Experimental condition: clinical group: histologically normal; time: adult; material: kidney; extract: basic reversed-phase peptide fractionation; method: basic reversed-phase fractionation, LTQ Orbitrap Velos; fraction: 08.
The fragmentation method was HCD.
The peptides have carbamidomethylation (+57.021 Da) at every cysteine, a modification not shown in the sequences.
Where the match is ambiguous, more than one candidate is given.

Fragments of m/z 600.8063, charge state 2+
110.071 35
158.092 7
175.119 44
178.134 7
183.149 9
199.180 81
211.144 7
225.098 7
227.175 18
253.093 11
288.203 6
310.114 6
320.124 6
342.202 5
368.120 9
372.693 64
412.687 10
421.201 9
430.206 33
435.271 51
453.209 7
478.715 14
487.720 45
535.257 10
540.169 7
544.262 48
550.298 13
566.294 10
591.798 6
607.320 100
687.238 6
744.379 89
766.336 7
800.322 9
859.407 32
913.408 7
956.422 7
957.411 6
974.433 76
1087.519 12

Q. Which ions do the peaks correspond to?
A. 175.119 y1 | 288.203 y2 | 435.271 y3 | 550.298 y4 | 607.320 y5 | 744.379 y6 | 372.693 y6(2+) | 859.407 y7 | 430.206 y7(2+) | 974.433 y8 | 487.720 y8(2+) | 1087.519 y9 | 544.262 y9(2+) | 227.175 b2 | 342.202 b3 | 766.336 b7 | 913.408 b8 | 158.092 y1-NH3 | 421.201 y7-H2O(2+) | 956.422 y8-H2O | 957.411 y8-NH3 | 478.715 y8-H2O(2+) | 535.257 y9-H2O(2+) | 199.180 a2 | 591.798 precursor-H2O(2+) | 225.098 internal DH-CO | 253.093 internal DH | 310.114 internal DHG | 320.124 internal GDF | 368.120 internal DDH | 110.071 H immonium

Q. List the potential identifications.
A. LLDDHGDFIR
Confidence: 0.99
Competing matches: n/a

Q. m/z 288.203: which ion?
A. Assignment for m/z 288.203: y2, i.e. the last 2 residues (IR), charge 1+.

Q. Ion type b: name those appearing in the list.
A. b2, b3, b7 and b8.

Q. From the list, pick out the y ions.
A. y1, y2, y3, y4, y5, y6, y7, y8 and y9.